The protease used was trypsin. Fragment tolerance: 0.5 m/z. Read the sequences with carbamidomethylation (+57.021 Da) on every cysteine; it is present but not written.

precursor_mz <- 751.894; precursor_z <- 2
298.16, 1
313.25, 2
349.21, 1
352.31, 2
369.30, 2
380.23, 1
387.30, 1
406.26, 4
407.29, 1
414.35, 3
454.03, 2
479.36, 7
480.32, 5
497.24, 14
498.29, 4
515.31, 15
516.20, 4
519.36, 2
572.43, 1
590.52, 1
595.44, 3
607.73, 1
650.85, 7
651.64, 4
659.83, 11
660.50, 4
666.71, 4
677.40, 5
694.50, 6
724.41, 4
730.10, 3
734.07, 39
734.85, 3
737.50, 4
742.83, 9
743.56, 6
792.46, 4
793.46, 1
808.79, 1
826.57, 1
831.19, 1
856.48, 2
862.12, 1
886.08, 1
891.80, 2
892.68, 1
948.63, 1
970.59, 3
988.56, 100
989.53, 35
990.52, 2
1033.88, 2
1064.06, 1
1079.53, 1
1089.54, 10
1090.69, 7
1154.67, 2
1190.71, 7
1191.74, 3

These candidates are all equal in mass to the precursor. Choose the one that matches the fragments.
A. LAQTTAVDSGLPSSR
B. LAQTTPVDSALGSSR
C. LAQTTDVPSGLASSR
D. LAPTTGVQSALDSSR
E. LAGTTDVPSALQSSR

Choice B (LAQTTPVDSALGSSR). How many b and y ions match? 11 for A, 17 for B, 15 for C, 3 for D and 4 for E.

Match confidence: very high
Ions assigned: 349.21: y(3)+, 406.26: y(4)+, 407.29: y(4)+ 13C, 414.35: b(4)+, 497.24: b(5)-H2O+, 515.31: b(5)+, 516.20: b(5)+ 13C, 519.36: y(5)+, 595.44: b(6)-NH3+, 650.85: y(13)-H2O++, 659.83: y(13)++, 677.40: y(7)+, 694.50: b(7)-NH3+, 742.83: parent-H2O++, 792.46: y(8)+, 793.46: y(8)+ 13C, 970.59: y(10)-H2O+, 988.56: y(10)+, 989.53: y(10)+ 13C, 1089.54: y(11)+, 1090.69: y(11)+ 13C, 1154.67: b(12)+, 1190.71: y(12)+, 1191.74: y(12)+ 13C